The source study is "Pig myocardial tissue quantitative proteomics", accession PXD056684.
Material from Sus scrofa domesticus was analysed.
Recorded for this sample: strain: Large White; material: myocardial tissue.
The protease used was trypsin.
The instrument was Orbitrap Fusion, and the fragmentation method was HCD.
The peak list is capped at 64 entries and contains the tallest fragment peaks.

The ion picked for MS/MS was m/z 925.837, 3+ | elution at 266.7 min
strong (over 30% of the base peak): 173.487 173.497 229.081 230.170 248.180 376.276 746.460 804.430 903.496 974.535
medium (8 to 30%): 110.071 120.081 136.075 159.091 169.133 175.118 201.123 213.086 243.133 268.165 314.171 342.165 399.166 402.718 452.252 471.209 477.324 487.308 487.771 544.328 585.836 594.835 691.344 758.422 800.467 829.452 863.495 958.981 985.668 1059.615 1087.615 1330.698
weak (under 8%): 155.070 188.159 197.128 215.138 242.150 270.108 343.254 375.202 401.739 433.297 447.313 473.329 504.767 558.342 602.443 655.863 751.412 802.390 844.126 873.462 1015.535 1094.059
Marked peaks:
y1 +K(+229.16) 376.276
y2 +T 477.324
y5 +PTA 746.460
y9 1330.698
b5 691.344
b6 +L 804.430
b7 +V 903.496
b8 +A 974.535
b9 +L 1087.615
int PDW 399.166
immonium W 159.091
cleaved tag 230.170
ID: (+229.16)-TSESGLVALTASVPDWWPTATK(+229.16) 0.90
Molecular formula: C121[13C]8H201N27[15N]2O38
Share of listed intensity explained: 34%
Cleavages seen: 9 of 21
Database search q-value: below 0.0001
Stretches of unproven order: T1-G5, T10-V13, P14-W17, P18-A20